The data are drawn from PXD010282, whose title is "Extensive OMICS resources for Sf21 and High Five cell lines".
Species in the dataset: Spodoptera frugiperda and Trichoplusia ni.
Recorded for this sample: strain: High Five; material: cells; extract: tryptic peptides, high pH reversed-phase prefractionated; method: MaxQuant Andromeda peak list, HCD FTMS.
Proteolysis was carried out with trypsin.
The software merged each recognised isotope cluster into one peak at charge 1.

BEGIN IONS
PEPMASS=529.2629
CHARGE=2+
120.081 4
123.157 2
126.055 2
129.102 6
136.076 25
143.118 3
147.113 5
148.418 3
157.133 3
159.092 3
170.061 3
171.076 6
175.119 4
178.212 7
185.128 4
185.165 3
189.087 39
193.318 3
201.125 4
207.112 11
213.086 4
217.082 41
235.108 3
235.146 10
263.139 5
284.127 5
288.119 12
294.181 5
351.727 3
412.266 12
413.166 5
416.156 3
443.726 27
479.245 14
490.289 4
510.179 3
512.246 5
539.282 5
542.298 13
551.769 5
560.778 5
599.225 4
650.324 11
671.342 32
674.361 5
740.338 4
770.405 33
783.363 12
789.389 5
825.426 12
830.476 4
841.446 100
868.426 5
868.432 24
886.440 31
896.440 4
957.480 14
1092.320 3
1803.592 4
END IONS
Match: SEAVETFFK
Confidence: high
Next best: none in contention
Modified residues: none | Chemical formula: C49H72N10O16 | Theoretical neutral mass: 1056.5128 Da | Error: -1.4 ppm | Intensity explained: 46% | Bond coverage: 6 of 8 | From protein: DNA primase large subunit (LOC113501495, A0A7E5WDG2) | Order taken from the database: S1-E2, T6-F7
Peak assignments: 120.081 = imm(F), 129.102 = y1-H2O, 147.113 = y1, 189.087 = a2, 217.082 = b2, 263.139 = y4-NH3++, 288.119 = b3, 294.181 = y2, 542.298 = y4, 671.342 = y5, 770.405 = y6, 841.446 = y7